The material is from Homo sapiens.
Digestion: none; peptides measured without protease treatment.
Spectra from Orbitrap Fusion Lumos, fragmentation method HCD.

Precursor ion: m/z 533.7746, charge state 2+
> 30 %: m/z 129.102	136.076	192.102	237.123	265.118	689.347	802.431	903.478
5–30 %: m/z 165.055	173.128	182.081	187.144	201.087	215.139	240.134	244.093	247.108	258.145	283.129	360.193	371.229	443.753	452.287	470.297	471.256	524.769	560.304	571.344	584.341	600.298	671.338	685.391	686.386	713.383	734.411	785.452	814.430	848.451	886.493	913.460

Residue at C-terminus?
Alanine (A).

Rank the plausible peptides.
YTLEKVNEA
Match probability: 0.99

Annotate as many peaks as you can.
Y immonium (136.076), internal-TL-28 (187.144), y2-18 (201.087), internal-TL (215.139), a2 (237.123), internal-EK-18 (240.134), internal-NE (244.093), b2-18 (247.108), internal-EK (258.145), b2 (265.118), b3-18 (360.193), internal-LEK (371.229), internal-LEKV (470.297), internal-EKVN (471.256), prec-18^2 (524.769), y5 (560.304), y6-18 (671.338), y6 (689.347), b6 (734.411), y7 (802.431), b7 (848.451), y8 (903.478)

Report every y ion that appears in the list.
y5, y6, y7 and y8.

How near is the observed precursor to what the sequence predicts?
Since the calculated m/z is 533.7744, the error works out to +0.4 ppm.

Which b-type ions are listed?
b2, b6 and b7.